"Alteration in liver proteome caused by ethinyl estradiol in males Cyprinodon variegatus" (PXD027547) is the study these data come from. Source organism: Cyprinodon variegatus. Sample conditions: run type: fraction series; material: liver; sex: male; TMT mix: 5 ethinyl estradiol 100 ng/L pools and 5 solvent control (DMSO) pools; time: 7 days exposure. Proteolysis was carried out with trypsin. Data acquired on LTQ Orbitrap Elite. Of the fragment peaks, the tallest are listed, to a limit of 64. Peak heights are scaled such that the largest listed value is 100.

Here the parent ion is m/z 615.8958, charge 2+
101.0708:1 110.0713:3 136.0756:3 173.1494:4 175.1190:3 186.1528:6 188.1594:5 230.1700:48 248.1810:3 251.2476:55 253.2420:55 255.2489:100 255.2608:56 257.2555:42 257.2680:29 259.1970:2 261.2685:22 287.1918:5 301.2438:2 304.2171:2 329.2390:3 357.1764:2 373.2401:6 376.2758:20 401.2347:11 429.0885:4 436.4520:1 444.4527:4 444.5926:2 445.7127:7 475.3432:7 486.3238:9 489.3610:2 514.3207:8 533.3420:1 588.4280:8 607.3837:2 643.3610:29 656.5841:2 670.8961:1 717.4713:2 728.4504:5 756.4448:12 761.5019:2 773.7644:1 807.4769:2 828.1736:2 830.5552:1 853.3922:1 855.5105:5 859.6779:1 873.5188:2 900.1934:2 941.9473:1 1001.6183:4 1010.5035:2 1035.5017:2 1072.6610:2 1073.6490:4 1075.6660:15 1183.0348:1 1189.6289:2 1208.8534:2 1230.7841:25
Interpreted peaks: 376.2758 (y1 +K[TMT6plex]), 475.3432 (y2 +V), 588.4280 (y3 +L), 717.4713 (y4 +E), 830.5552 (y5 +L), 287.1918 (b1 +[TMT6plex]-G), 401.2347 (b2 +N), 514.3207 (b3 +L), 643.3610 (b4 +E), 756.4448 (b5 +L), 855.5105 (b6 +V), 259.1970 (a1), 373.2401 (a2), 486.3238 (a3), 728.4504 (a5), 607.3837 (parent-NH3++), 1230.7841 (parent), 230.1700 (intact tag)
Proposed sequence: [TMT6plex]-GNLELVK[TMT6plex]
Certainty: very high, 99%
Formula: C50[13C]8H101N11[15N]2O15 | Bonds covered: 6 of 6 | Measured neutral mass: 1229.777 Da